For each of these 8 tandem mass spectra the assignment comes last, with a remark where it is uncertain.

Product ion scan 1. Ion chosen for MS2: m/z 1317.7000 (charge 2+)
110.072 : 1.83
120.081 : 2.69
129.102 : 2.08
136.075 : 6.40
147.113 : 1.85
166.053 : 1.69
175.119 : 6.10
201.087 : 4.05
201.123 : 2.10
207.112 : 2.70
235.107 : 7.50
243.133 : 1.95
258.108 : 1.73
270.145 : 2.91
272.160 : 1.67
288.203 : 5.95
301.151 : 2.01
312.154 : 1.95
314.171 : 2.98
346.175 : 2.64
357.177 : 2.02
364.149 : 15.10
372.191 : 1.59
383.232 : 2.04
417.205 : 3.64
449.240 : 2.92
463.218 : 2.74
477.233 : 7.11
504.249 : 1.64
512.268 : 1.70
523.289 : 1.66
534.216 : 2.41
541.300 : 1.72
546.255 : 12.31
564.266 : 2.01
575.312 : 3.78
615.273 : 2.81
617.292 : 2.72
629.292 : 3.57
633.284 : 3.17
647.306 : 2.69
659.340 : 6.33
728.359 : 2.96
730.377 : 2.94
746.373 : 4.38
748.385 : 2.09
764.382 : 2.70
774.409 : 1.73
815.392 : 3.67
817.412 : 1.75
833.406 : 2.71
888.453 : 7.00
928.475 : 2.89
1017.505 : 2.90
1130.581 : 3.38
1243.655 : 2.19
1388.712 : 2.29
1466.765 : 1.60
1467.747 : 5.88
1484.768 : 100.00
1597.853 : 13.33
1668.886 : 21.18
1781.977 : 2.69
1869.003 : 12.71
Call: YAEISTVSIAIPGSILENAQSAELR isolated at M+2
Estimated probability: 99%
Fragment matches:
| m/z | ion |
|---|---|
| 175.119 | y1 |
| 288.203 | y2 |
| 575.312 | y5 |
| 774.409 | y7 |
| 888.453 | y8 |
| 1130.581 | y10 |
| 1243.655 | y11 |
| 1484.768 | y14 |
| 1597.853 | y15 |
| 1668.886 | y16 |
| 1781.977 | y17 |
| 1869.003 | y18 |
| 235.107 | b2 |
| 364.149 | b3 |
| 477.233 | b4 |
| 564.266 | b5 |
| 764.382 | b7 |
| 1466.765 | y14-H2O |
| 1467.747 | y14-NH3 |
| 546.255 | b5-H2O |
| 647.306 | b6-H2O |
| 746.373 | b7-H2O |
| 833.406 | b8-H2O |
| 207.112 | a2 |
| 449.240 | a4 |
| 201.087 | internal AE |
| 201.123 | internal IS |
| 243.133 | internal EI |
| 272.160 | internal SIA |
| 314.171 | internal AEI |
| 357.177 | internal LEN |
| 136.075 | imm. Y |

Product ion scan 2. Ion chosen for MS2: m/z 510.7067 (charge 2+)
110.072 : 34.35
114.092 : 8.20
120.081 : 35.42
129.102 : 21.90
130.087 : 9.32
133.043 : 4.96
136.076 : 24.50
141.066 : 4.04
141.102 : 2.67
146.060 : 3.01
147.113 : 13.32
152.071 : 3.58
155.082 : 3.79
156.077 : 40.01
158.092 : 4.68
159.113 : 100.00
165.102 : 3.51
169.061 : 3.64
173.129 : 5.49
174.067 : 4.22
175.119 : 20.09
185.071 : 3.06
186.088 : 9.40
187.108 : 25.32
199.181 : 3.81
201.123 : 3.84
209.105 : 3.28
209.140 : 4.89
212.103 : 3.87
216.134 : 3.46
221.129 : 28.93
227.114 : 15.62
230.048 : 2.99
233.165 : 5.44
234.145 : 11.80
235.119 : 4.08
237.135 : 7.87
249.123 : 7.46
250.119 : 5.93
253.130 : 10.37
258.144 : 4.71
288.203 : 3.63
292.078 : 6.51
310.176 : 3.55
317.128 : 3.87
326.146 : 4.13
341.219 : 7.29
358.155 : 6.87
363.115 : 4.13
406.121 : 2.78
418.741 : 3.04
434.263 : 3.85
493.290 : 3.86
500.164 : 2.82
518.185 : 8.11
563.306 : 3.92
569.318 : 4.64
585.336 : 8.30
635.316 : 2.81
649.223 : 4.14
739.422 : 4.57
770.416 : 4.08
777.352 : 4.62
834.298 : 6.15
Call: SVANMC[+57.0215]MAH
Estimated probability: 99%
Fragment matches:
| m/z | ion |
|---|---|
| 156.077 | y1 |
| 227.114 | y2 |
| 358.155 | y3 |
| 518.185 | y4 |
| 649.223 | y5 |
| 834.298 | y7 |
| 187.108 | b2 |
| 258.144 | b3 |
| 209.105 | y2-H2O |
| 159.113 | a2 |
| 317.128 | internal ANM |
| 363.115 | internal C[+57.0215]MA |
| 406.121 | internal NMC[+57.0215] |
| 110.072 | imm. H |
| 133.043 | imm. C(cam) |

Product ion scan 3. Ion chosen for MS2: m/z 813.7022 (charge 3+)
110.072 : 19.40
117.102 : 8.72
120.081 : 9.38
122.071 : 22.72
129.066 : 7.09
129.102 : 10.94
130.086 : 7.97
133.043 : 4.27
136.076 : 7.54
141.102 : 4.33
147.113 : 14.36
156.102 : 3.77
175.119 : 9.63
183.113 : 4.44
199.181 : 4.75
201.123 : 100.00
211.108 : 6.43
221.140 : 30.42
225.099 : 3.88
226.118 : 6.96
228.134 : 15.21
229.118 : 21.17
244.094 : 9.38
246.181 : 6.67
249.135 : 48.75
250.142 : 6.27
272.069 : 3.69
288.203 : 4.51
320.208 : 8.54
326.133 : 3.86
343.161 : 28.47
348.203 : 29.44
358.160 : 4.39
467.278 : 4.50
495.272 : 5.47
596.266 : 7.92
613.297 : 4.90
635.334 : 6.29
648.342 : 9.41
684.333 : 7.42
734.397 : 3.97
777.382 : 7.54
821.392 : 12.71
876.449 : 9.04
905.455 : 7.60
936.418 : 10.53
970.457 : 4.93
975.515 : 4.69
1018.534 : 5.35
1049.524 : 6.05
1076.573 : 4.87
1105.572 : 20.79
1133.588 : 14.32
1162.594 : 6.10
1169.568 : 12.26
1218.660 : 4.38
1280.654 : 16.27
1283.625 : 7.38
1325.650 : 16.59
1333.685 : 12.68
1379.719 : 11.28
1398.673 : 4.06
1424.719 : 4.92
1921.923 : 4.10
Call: DIEC[+57.0215]SDASHVYLIDHAW[+31.9898]TFK
Estimated probability: 85%
Close rivals: none of these (confidence 15%)
Fragment matches:
| m/z | ion |
|---|---|
| 147.113 | y1 |
| 613.297 | y4 |
| 684.333 | y5 |
| 821.392 | y6 |
| 936.418 | y7 |
| 1162.594 | y9 |
| 1325.650 | y10 |
| 1424.719 | y11 |
| 229.118 | b2 |
| 358.160 | b3 |
| 129.102 | y1-H2O |
| 130.086 | y1-NH3 |
| 596.266 | y4-NH3 |
| 211.108 | b2-H2O |
| 201.123 | a2 |
| 110.072 | imm. H |
| 120.081 | imm. F |
| 133.043 | imm. C(cam) |
| 136.076 | imm. Y |

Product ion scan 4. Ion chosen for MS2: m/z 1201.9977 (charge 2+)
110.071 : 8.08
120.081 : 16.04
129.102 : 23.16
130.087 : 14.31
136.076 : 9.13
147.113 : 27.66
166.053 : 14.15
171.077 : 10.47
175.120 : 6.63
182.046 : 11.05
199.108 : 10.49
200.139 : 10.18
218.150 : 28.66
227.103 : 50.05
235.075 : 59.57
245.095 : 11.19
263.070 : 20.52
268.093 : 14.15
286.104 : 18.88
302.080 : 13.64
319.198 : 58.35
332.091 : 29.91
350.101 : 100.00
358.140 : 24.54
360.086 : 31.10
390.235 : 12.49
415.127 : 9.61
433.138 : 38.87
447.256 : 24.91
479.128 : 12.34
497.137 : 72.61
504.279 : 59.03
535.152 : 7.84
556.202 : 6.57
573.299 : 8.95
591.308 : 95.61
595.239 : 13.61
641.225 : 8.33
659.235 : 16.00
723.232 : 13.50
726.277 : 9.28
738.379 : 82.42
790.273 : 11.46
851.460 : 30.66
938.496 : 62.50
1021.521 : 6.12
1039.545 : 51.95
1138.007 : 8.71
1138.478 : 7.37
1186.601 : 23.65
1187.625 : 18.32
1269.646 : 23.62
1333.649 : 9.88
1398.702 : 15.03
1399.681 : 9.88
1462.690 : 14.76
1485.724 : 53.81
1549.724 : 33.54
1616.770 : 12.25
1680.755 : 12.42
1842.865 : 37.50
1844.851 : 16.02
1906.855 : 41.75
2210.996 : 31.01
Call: MSDM[+31.9898]PEMSEM[+15.9949]FTSLFSGGATAK
Estimated probability: 60%
Close rivals: M[+31.9898]SDMPEMSEM[+15.9949]FTSLFSGGATAK (confidence 25%)
Same sequence; the site is what is uncertain.
Fragment matches (top candidate):
| m/z | ion |
|---|---|
| 147.113 | y1 |
| 218.150 | y2 |
| 319.198 | y3 |
| 390.235 | y4 |
| 447.256 | y5 |
| 504.279 | y6 |
| 591.308 | y7 |
| 738.379 | y8 |
| 851.460 | y9 |
| 938.496 | y10 |
| 1039.545 | y11 |
| 1186.601 | y12 |
| 1333.649 | y13 |
| 1462.690 | y14 |
| 1549.724 | y15 |
| 1680.755 | y16 |
| 1906.855 | y18 |
| 497.137 | b4 |
| 723.232 | b6 |
| 129.102 | y1-H2O |
| 130.087 | y1-NH3 |
| 200.139 | y2-H2O |
| 573.299 | y7-H2O |
| 1269.646 | y13-CH4SO |
| 1485.724 | y15-CH4SO |
| 1616.770 | y16-CH4SO |
| 1842.865 | y18-CH4SO |
| 479.128 | b4-H2O |
| 199.108 | internal PE-CO |
| 227.103 | internal PE |
| 358.140 | internal PEM |
| 120.081 | imm. F |

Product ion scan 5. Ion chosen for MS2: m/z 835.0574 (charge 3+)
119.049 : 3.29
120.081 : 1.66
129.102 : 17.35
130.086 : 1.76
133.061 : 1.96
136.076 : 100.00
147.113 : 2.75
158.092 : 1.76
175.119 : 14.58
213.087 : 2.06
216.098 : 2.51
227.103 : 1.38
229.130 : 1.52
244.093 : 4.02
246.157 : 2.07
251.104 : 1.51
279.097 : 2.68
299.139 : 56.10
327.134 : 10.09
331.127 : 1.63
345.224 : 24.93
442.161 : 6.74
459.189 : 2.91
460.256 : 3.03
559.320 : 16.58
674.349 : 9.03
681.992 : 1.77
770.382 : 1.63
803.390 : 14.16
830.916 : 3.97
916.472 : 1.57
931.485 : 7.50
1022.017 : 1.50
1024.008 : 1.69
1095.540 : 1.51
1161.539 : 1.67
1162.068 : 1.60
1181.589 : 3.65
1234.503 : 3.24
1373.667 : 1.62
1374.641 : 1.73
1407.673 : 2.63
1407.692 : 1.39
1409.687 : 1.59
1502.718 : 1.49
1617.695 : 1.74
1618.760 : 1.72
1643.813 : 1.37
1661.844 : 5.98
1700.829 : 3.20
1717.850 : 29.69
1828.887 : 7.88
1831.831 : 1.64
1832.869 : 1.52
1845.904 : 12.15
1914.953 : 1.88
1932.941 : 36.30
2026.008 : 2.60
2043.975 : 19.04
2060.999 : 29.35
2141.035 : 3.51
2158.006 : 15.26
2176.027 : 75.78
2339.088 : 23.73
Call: YYDQSQGPRPESYKEDVDVAR isolated at M+1
Estimated probability: 99%
Fragment matches:
| m/z | ion |
|---|---|
| 175.119 | y1 |
| 246.157 | y2 |
| 345.224 | y3 |
| 460.256 | y4 |
| 559.320 | y5 |
| 674.349 | y6 |
| 803.390 | y7 |
| 931.485 | y8 |
| 1181.589 | y10 |
| 1407.673 | y12 |
| 830.916 | y14^2+ |
| 1717.850 | y15 |
| 1845.904 | y16 |
| 1932.941 | y17 |
| 2060.999 | y18 |
| 2176.027 | y19 |
| 2339.088 | y20 |
| 327.134 | b2 |
| 442.161 | b3 |
| 158.092 | y1-NH3 |
| 229.130 | y2-NH3 |
| 1643.813 | y14-NH3 |
| 1700.829 | y15-NH3 |
| 1828.887 | y16-NH3 |
| 2043.975 | y18-NH3 |
| 2158.006 | y19-H2O |
| 1161.539 | y20-NH3^2+ |
| 299.139 | a2 |
| 216.098 | internal QS |
| 227.103 | internal PE |
| 244.093 | internal DQ |
| 251.104 | internal SY |
| 279.097 | internal YD |
| 331.127 | internal DQS |
| 136.076 | imm. Y |

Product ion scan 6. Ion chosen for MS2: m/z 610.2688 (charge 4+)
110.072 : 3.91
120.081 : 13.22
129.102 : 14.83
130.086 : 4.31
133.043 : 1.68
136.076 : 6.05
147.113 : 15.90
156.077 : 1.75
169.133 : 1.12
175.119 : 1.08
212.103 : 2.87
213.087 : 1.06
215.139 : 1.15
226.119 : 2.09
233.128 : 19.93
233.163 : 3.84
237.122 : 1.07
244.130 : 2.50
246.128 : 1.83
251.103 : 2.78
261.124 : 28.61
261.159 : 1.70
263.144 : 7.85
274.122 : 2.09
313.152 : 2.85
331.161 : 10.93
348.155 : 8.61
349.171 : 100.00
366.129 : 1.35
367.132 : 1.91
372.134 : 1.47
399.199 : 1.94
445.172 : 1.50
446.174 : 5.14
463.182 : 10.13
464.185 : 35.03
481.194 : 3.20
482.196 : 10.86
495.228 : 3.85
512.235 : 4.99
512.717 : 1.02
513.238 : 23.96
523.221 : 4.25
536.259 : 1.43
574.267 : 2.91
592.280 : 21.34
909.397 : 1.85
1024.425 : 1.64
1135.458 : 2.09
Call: FLETYFPNC[+57.0215]LEN[+0.9840]GGC[+57.0215]VHHDK
Estimated probability: 90%
Fragment matches:
| m/z | ion |
|---|---|
| 147.113 | y1 |
| 399.199 | y3 |
| 536.259 | y4 |
| 909.397 | y8 |
| 1024.425 | y9 |
| 512.717 | y9^2+ |
| 261.159 | b2 |
| 129.102 | y1-H2O |
| 130.086 | y1-NH3 |
| 244.130 | y2-H2O |
| 1135.458 | y10-H2O |
| 233.163 | a2 |
| 110.072 | imm. H |
| 120.081 | imm. F |
| 133.043 | imm. C(cam) |
| 136.076 | imm. Y |

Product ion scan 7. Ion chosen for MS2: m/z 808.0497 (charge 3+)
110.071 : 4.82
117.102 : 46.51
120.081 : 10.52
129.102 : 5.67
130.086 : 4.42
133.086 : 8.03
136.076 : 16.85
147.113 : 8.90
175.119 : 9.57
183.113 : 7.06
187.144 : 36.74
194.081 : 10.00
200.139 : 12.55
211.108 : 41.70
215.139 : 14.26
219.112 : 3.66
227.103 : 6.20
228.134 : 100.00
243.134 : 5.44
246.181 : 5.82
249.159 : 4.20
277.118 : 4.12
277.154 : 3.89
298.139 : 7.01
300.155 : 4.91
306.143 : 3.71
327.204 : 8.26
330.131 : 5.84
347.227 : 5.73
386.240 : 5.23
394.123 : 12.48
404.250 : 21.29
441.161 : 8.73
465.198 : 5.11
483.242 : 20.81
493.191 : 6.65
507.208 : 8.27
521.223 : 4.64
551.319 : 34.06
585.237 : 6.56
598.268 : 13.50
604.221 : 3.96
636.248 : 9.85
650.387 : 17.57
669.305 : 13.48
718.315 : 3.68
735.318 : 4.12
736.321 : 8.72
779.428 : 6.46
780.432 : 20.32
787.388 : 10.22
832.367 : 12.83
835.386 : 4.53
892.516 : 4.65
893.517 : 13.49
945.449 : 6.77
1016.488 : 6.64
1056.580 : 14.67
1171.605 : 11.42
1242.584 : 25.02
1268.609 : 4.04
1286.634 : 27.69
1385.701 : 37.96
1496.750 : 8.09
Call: TLTDMGLAFETPEALYAN[+0.9840]GNHR
Estimated probability: 90%
Fragment matches:
| m/z | ion |
|---|---|
| 175.119 | y1 |
| 483.242 | y4 |
| 598.268 | y5 |
| 669.305 | y6 |
| 832.367 | y7 |
| 945.449 | y8 |
| 1016.488 | y9 |
| 1242.584 | y11 |
| 215.139 | b2 |
| 187.144 | a2 |
| 298.139 | internal PEA |
| 110.071 | imm. H |
| 120.081 | imm. F |
| 136.076 | imm. Y |

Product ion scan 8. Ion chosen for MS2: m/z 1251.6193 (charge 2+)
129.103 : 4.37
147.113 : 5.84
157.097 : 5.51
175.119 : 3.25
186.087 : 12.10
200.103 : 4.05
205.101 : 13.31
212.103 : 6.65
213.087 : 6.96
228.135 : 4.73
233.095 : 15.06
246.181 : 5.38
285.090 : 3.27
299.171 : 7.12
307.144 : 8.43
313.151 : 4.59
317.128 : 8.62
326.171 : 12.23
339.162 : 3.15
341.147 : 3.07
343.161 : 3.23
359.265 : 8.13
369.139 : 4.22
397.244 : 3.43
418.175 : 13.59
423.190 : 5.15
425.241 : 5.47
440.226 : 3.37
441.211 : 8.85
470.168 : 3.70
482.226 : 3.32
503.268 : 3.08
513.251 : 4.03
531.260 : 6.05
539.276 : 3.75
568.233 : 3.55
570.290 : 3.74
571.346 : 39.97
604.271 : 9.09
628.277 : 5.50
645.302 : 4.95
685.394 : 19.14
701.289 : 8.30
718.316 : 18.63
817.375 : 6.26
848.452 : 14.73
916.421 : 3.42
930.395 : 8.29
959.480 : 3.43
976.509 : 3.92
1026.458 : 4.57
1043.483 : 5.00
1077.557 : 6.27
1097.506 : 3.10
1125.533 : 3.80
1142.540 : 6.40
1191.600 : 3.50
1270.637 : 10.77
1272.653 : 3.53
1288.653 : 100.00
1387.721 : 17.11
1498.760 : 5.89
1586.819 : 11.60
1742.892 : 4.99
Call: TMGQLNN[+0.9840]GVAQVPNTQYNPDLVK
Estimated probability: 95%
Fragment matches:
| m/z | ion |
|---|---|
| 147.113 | y1 |
| 246.181 | y2 |
| 359.265 | y3 |
| 571.346 | y5 |
| 685.394 | y6 |
| 848.452 | y7 |
| 976.509 | y8 |
| 1077.557 | y9 |
| 1191.600 | y10 |
| 1288.653 | y11 |
| 1387.721 | y12 |
| 1586.819 | y14 |
| 1742.892 | y16 |
| 233.095 | b2 |
| 418.175 | b4 |
| 531.260 | b5 |
| 645.302 | b6 |
| 916.421 | b9 |
| 129.103 | y1-H2O |
| 959.480 | y8-NH3 |
| 1270.637 | y11-H2O |
| 1498.760 | y13-NH3 |
| 513.251 | b5-H2O |
| 628.277 | b6-NH3 |
| 1097.506 | b11-H2O |
| 205.101 | a2 |
| 503.268 | a5 |
| 157.097 | internal GV |
| 186.087 | internal GQ |
| 200.103 | internal AQ |
| 212.103 | internal PN |
| 213.087 | internal PD |
| 228.135 | internal LN |
| 299.171 | internal GQL |
| 313.151 | internal PNT |
| 317.128 | internal MGQ |
| 326.171 | internal PDL |
| 343.161 | internal LNN[+0.9840] |
| 425.241 | internal PDLV |
| 441.211 | internal PNTQ |
| 604.271 | internal PNTQY |
| 718.316 | internal PNTQYN |

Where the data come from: Species listed for the study: Spodoptera frugiperda and Trichoplusia ni. Proteolytic enzyme: trypsin. Note that fragments of known charge are reported as if singly charged.